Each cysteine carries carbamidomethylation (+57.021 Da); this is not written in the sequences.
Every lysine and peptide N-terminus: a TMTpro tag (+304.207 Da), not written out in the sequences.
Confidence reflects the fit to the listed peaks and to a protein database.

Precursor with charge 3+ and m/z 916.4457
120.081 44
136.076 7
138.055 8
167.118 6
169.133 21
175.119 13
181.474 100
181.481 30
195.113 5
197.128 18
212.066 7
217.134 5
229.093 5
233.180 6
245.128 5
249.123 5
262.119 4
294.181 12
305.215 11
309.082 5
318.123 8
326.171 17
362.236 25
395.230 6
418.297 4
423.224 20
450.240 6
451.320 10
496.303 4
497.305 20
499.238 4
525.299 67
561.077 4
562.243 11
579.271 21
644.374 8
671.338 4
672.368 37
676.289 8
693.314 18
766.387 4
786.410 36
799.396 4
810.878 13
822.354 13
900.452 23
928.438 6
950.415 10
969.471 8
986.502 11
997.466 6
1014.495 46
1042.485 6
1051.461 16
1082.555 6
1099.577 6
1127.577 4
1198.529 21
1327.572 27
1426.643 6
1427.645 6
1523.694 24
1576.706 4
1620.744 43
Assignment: GYFNNNIPPVEFTQENPFCR [99%]
Formula: C118[13C]7H180N30[15N]2O36S
Calculated mass: 2746.3134 Da
Precursor error: +0.7 ppm
Share of listed intensity explained: 75%
Observed mass: 2746.315 Da
Stretches of unproven order: P17-C19
What each peak is: immonium F (120.081) | immonium Y (136.076) | PP-CO internal (167.118) | PV-CO internal (169.133) | y1 (175.119) | PP internal (195.113) | PV internal (197.128) | PF-CO internal (217.134) | NN internal (229.093) | PF internal (245.128) | FT internal (249.123) | FN internal (262.119) | PPV internal (294.181) | cleaved tag (305.215) | y2-NH3 (318.123) | PVE internal (326.171) | b1 (362.236) | PPVE internal (423.224) | a2 (497.305) | b2 (525.299) | y4-NH3 (562.243) | y4 (579.271) | a3 (644.374) | PPVEFT internal (671.338) | b3 (672.368) | y5-NH3 (676.289) | y5 (693.314) | b4 (786.410) | y13 2+ (810.878) | y6 (822.354) | b5 (900.452) | y7 (950.415) | a6 (986.502) | b6-NH3 (997.466) | b6 (1014.495) | y8 (1051.461) | b7 (1127.577) | y9 (1198.529) | y10 (1327.572) | y11 (1426.643) | y11 isotope (1427.645) | y12 (1523.694) | y13 (1620.744)

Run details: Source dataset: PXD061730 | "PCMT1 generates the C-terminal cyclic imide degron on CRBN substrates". The study covers Homo sapiens and Mus musculus. Experimental condition: run type: fraction series; material: hippocampus; tmt channels: wild type and Crbn knockout mice (4 each); fraction: 14. The protease here was trypsin. Fragmentation: HCD; instrument: Orbitrap Eclipse.